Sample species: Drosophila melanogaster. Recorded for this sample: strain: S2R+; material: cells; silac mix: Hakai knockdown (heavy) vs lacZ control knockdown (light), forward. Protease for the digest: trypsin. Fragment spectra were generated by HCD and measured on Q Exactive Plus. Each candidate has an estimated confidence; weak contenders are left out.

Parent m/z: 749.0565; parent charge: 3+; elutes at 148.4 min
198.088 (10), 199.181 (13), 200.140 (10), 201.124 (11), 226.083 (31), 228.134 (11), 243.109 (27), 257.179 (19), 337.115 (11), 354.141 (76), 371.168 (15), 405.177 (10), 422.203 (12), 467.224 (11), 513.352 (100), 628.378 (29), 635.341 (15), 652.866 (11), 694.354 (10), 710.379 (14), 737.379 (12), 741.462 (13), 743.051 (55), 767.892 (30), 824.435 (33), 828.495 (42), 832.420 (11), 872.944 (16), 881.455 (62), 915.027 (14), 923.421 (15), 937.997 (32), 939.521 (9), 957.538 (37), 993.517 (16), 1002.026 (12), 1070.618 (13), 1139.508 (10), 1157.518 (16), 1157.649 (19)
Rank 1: QNQLNLDDFSLESLDPLRK - 0.99
Cleavages seen: 14 of 18
Source protein: PTB domain-containing adapter protein ced-6 (ced-6, Q7JUY7)
Organism: Drosophila melanogaster
Measured neutral mass: 2244.148 Da
Peak labels:
513.352,y4
257.179,y4(2+)
628.378,y5
741.462,y6
828.495,y7
957.538,y8
1070.618,y9
1157.649,y10
652.866,y11(2+)
710.379,y12(2+)
767.892,y13(2+)
824.435,y14(2+)
881.455,y15(2+)
937.997,y16(2+)
1002.026,y17(2+)
243.109,b2
371.168,b3
200.140,y3-17(2+)
939.521,y8-18
872.944,y15-17(2+)
993.517,y17-17(2+)
226.083,b2-17
354.141,b3-17
467.224,b4-17
694.354,b6-17
923.421,b8-18
1157.518,b10-18
743.051,p-18(3+)
201.124,internal SL
228.134,internal LN